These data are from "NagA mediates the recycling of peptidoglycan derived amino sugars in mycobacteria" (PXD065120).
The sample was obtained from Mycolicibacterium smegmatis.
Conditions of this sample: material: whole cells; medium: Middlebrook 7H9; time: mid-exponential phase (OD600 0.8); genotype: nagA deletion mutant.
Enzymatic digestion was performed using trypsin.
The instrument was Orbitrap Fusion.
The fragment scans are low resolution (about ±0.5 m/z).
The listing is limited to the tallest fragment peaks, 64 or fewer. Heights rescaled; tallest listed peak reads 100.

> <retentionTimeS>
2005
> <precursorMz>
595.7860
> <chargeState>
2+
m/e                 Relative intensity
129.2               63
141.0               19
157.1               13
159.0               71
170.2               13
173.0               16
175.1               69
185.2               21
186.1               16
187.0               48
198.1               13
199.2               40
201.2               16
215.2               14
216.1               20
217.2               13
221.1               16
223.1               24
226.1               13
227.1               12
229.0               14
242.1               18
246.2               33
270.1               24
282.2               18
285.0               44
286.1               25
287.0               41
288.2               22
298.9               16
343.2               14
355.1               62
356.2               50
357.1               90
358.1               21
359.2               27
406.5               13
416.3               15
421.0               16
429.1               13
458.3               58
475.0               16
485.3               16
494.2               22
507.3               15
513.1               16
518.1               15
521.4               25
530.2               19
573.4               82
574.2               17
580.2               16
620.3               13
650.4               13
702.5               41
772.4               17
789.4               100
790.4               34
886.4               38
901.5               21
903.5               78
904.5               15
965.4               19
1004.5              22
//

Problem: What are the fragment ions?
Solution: 157.1 -> y1-H2O+, 159.0 -> a2+, 175.1 -> y1+, 187.0 -> b2+, 246.2 -> y2+, 270.1 -> b3-H2O+, 287.0 -> y5++, 359.2 -> y3+, 458.3 -> y4+, 573.4 -> y5+, 574.2 -> y5+ 13C, 702.5 -> y6+, 772.4 -> y7-NH3+, 789.4 -> y7+, 790.4 -> y7+ 13C, 903.5 -> y8+, 904.5 -> y8+ 13C, 1004.5 -> y9+

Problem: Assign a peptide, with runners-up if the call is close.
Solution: DATNSEDVLAR
P(correct): 99%

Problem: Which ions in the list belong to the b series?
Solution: b2.

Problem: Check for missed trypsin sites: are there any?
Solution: None were missed.

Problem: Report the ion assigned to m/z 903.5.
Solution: The ion y8+ accounts for m/z 903.5: the last 8 residues (NSEDVLAR), charge 1+.